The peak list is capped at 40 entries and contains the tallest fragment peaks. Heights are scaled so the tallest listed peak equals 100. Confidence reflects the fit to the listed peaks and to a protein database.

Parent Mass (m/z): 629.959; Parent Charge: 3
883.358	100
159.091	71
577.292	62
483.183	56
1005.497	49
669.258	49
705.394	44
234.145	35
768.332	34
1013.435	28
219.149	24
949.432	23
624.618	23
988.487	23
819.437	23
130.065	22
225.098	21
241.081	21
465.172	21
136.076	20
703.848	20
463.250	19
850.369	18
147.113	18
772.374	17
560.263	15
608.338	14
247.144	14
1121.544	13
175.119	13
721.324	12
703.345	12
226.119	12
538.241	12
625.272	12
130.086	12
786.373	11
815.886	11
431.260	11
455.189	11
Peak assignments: y1 (147.113); y2 (234.145); y4 (463.250); y5 (577.292); y6 (705.394); y7 (819.437); y11++ (703.345); b4 (483.183); b5 (669.258); b6 (768.332); b7 (883.358); y1-NH3 (130.086); y5-NH3 (560.263); y8-NH3 (988.487); b2-H2O (241.081); b4-H2O (465.172); a4 (455.189); int SH (225.098); int HWVD (538.241); Imm-W (159.091); y11++ isotope (703.848)
Sequences that fit:
1. (ac)-SESHWVDWNKNTQSK (99%)
Molecular formula: C82H118N24O28; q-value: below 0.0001; Source protein: Uncharacterized protein (SMACR_00352, A0A8S8ZGE7); Taxon: Sordaria macrospora

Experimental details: The sample was prepared from Sordaria macrospora. Protein cleavage by trypsin.